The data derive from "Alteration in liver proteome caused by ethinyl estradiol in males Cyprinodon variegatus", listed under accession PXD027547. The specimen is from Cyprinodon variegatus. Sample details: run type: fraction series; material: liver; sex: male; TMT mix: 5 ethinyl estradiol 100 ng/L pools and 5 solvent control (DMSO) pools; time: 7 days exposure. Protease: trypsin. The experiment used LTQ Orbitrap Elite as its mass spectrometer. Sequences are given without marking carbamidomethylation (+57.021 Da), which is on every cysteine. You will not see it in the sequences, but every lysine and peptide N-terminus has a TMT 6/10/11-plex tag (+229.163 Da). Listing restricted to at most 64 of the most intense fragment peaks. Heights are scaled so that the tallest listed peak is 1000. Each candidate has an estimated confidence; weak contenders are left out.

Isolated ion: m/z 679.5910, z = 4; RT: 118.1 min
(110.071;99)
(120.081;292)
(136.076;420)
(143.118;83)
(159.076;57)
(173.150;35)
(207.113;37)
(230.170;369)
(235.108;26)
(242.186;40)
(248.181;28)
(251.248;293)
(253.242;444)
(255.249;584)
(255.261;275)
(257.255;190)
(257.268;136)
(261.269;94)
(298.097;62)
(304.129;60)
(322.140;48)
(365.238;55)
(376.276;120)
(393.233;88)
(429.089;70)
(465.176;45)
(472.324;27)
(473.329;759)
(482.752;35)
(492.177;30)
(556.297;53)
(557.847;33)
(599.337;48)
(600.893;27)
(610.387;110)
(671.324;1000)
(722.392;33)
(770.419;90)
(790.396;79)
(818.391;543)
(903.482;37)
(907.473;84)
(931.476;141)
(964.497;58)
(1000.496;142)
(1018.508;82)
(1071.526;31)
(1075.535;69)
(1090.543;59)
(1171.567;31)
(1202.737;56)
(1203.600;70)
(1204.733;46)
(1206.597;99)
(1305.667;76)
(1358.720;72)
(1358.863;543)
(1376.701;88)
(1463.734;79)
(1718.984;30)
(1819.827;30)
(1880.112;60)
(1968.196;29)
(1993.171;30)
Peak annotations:
immonium H 110.071
immonium F 120.081
immonium Y 136.076
int(SA) 159.076
int(AY-CO) 207.113
cleaved tag 230.170
int(AY) 235.108
int(HC) 298.097
int(SAY-H2O) 304.129
int(SAY) 322.140
a_1 365.238
y_1 376.276
b_1 393.233
y_2 473.329
y_6++ 482.752
int(GHCH) 492.177
b_2 556.297
y_3 610.387
b_3 671.324
y_4 770.419
a_4 790.396
b_4 818.391
a_5 903.482
y_5 907.473
b_5 931.476
y_6 964.497
b_6-H2O 1000.496
b_6 1018.508
b_7-H2O 1071.526
y_7-NH3 1075.535
y_8 1206.597
y_9 1305.667
y_10 1376.701
y_11 1463.734
Proposed peptide: YYDFLSAYSAVNQGHCHPK
Reliability: 99%
Modifications: only the fixed ones
Elemental formula: C118[13C]8H181N29[15N]2O34S
Calculated mass: 2714.3317 Da
Precursor error: +1.2 ppm
Matched intensity: 60%
From protein: Ornithine aminotransferase (A0A3Q2EC45)
Species: Cyprinodon variegatus
Precursor neutral mass: 2714.335 Da